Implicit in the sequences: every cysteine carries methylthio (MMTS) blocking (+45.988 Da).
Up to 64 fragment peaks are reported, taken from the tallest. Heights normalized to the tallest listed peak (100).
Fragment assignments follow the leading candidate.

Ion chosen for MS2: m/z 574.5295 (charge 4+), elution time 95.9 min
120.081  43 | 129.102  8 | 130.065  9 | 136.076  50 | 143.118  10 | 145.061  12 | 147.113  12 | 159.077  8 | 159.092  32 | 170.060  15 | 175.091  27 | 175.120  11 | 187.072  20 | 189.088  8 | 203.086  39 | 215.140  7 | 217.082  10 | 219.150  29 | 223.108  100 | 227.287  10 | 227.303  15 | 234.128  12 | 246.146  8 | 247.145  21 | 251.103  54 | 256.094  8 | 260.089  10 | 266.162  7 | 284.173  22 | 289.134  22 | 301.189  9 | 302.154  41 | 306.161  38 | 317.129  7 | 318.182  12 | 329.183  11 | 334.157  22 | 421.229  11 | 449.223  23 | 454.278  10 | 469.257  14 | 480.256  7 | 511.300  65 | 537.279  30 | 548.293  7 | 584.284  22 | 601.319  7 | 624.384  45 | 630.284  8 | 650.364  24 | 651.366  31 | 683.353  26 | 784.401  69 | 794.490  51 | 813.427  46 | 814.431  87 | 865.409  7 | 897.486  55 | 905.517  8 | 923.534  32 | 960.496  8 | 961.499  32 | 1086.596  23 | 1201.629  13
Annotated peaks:
147.113,y1
284.173,y2
454.278,y4
511.300,y5
624.384,y6
794.490,y8
923.534,y9
1086.596,y10
1201.629,y11
601.319,y11^2+
203.086,b2
302.154,b3
449.223,b4
548.293,b5
129.102,y1-H2O
266.162,y2-H2O
905.517,y9-H2O
865.409,y17-H2O^2+
175.091,a2
421.229,a4
260.089,internal-SGD
318.182,internal-AVF
120.081,imm F
136.076,imm Y
Shortlist:
1. MAVFVGESGDTDYEGLLGGLHK: 0.99
Mods: none | Precursor mass error: -0.0 ppm | Bonds covered: 13 of 21 | Neutral mass: 2294.089 Da

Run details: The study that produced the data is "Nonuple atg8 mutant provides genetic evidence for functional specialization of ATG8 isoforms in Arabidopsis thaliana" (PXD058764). Sample species: Arabidopsis thaliana. The sample: strain: Col-0; material: seedlings, 7-day-old; extract: streptavidin pull-down of biotinylated proteins, on-bead trypsin digest. Proteins were cut into peptides with trypsin. Acquisition details: instrument Orbitrap Exploris 480, fragmentation HCD.